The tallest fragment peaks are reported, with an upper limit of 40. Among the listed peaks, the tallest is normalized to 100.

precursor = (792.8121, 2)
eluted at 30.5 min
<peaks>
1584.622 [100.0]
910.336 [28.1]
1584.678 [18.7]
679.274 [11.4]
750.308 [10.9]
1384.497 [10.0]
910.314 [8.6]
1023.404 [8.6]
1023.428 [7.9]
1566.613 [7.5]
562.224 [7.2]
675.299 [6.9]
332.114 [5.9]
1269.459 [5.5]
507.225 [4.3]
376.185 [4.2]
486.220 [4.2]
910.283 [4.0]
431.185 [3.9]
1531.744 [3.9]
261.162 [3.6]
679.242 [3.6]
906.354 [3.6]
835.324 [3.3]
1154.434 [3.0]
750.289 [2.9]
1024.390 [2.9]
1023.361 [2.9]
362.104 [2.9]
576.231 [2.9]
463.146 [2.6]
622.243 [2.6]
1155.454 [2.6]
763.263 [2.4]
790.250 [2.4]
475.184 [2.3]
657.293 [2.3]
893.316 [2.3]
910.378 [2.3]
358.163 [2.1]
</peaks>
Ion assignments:
362.104 int. DDM
376.185 y(4)
431.185 b(4)
463.146 int. TDDM
475.184 int. DDML
507.225 y(5)
562.224 b(5)
622.243 y(6)
657.293 b(6)-H2O
675.299 b(6)
679.274 y(7)
750.308 y(8)
835.324 b(7)
893.316 y(9)-NH3
906.354 b(8)
910.336 y(9)
1023.428 y(10)
1384.497 y(13)
1584.622 p
Assignment: VTDDMLC(cam)AGDMDGGK - very strong
Intensity explained: 68% | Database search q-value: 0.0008 | Precursor neutral mass: 1583.610 Da

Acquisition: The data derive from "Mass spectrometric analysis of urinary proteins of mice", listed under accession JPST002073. The biological source of the sample is Mus musculus. Conditions of this sample: material: urine. Enzyme: trypsin. Instrument of acquisition: TripleTOF 5600.